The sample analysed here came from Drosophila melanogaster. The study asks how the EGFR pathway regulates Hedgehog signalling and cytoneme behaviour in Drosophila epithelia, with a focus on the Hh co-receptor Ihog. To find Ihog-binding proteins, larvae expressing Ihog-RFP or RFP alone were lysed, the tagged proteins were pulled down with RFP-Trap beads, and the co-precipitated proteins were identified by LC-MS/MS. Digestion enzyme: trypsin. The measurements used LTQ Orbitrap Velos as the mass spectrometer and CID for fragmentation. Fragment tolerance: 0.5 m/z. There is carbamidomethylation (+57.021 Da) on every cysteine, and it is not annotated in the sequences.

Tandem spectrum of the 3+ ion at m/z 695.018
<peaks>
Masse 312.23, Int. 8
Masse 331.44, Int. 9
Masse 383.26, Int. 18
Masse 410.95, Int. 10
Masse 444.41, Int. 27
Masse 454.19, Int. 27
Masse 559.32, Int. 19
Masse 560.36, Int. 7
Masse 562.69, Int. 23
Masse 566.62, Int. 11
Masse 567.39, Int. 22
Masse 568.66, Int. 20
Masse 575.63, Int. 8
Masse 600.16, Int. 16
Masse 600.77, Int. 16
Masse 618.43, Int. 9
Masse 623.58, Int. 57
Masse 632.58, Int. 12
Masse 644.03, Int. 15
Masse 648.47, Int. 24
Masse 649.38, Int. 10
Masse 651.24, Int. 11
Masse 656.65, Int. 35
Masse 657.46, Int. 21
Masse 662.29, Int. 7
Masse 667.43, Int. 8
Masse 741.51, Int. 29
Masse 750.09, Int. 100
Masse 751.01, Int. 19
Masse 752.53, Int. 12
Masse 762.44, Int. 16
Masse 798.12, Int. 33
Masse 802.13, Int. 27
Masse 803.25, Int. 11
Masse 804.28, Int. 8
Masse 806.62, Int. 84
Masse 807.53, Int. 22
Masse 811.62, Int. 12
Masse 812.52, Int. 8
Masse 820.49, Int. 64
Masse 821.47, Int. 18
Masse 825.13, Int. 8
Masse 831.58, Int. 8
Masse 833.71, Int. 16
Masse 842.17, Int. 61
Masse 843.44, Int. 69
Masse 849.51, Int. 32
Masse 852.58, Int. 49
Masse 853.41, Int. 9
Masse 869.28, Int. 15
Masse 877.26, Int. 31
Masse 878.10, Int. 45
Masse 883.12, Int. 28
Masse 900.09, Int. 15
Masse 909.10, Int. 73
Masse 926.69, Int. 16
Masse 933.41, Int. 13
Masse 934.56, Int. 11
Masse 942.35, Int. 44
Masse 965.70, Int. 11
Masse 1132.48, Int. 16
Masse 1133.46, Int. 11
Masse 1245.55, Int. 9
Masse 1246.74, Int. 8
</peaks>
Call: no reliable match
Precursor neutral mass: 2082.032 Da